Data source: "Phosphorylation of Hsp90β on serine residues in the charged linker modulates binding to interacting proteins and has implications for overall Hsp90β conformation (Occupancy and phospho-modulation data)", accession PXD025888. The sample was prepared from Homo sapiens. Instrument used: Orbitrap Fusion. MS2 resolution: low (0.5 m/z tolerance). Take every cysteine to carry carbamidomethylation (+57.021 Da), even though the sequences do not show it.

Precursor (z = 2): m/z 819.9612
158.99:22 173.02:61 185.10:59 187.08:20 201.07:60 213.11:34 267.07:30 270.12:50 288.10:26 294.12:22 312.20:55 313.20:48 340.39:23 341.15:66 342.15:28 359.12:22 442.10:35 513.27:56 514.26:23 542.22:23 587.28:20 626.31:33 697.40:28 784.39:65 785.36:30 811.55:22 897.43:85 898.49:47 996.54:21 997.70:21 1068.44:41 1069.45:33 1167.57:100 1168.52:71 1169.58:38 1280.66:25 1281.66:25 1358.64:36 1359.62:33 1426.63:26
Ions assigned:
1167.57  y12
897.43  y9
1168.52  y12 13C
341.15  b4-H2O
784.39  y8
173.02  a2
201.07  b2
513.27  y5
270.12  b3-H2O
898.49  y9 13C
442.10  y4
626.31  y6
785.36  y8 13C
697.40  y7
288.10  b3
1280.66  y13
1281.66  y13 13C
514.26  y5 13C
359.12  b4
996.54  y10
Best hit: SLSALGNVISALAEGTK(+8)
Estimated probability: 99%
Mods: a heavy SILAC label on K17
Molecular formula: C64[13C]6H123N17[15N]2O25
Calculated monoisotopic mass: 1637.9079 Da
Error: -0.1 ppm
Backbone bonds with an ion: 11 of 16
Precursor neutral mass: 1637.908 Da
Residues the ladder does not order: S1-L2, G6-N7, E14-K17